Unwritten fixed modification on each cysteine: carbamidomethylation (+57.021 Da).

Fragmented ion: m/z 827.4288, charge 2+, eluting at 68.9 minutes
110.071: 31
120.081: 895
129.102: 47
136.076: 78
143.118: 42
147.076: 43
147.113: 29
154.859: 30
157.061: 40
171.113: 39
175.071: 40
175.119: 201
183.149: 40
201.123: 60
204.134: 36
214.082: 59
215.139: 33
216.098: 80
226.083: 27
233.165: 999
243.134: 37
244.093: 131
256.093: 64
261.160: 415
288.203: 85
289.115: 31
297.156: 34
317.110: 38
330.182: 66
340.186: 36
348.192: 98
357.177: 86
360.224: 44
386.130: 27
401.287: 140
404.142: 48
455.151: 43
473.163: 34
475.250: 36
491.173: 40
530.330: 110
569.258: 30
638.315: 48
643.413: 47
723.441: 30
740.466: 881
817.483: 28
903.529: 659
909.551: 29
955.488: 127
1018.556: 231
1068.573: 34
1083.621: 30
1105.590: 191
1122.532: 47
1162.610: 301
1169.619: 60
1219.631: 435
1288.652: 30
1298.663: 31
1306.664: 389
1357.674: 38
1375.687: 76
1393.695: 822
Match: FLSSGGSDYPIELLR (very high, 99%)
Modifications: none | Intensity explained: 83% | Bond coverage: 13 of 14 | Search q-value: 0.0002 | Precursor neutral mass: 1652.843 Da
Annotation:
175.119	y1
288.203	y2
401.287	y3
530.330	y4
643.413	y5
740.466	y6
903.529	y7
1018.556	y8
1105.590	y9
1162.610	y10
1219.631	y11
1306.664	y12
1393.695	y13
261.160	b2
348.192	b3
723.441	y6-NH3
1288.652	y12-H2O
1375.687	y13-H2O
330.182	b3-H2O
233.165	a2
147.076	SS-CO internal
157.061	SS-H2O internal
175.071	SS internal
201.123	LS internal
215.139	IE-CO internal
243.134	IE internal
289.115	SSGG internal
317.110	GGSD internal
340.186	PIE internal
120.081	F immonium
136.076	Y immonium

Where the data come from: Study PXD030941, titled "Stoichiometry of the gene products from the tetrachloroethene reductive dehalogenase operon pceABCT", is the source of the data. The sample was sourced from Dehalobacter restrictus. Protein digestion was performed with trypsin. Data were collected with HCD fragmentation on Orbitrap Exploris 480.